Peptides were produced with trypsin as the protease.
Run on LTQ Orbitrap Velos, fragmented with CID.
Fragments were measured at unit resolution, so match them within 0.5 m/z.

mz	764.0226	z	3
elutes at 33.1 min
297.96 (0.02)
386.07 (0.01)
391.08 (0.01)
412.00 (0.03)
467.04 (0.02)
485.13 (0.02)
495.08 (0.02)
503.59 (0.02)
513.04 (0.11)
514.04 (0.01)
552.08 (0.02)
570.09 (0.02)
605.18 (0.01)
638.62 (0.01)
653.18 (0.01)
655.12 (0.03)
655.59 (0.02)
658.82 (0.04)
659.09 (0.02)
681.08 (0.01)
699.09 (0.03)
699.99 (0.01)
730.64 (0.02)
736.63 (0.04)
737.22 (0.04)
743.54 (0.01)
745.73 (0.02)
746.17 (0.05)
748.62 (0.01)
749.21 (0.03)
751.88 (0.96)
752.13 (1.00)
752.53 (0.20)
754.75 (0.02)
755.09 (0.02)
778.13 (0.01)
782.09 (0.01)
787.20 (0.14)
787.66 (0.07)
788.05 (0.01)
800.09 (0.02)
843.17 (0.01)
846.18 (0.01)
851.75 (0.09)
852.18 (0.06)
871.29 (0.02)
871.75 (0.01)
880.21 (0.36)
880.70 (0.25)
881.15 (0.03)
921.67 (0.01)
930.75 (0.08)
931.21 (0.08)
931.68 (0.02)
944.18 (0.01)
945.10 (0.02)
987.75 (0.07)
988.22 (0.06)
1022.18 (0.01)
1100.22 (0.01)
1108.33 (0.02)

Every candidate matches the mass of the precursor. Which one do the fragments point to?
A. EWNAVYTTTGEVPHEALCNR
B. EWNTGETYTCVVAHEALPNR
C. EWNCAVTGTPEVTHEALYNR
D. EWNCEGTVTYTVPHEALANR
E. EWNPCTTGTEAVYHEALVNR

Candidate B. Matched b and y ions per candidate: 3 for A, 12 for B, 4 for C, 3 for D and 3 for E.

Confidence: high
Labelled peaks: 513.04 b4-H2O, 514.04 b4-H2O iso1, 659.09 y18³⁺, 737.22 y13²⁺, 787.20 y14²⁺ or b14-H2O²⁺, 851.75 y15²⁺ or b15-H2O²⁺, 880.21 y16²⁺, 930.75 y17²⁺, 988.22 y18²⁺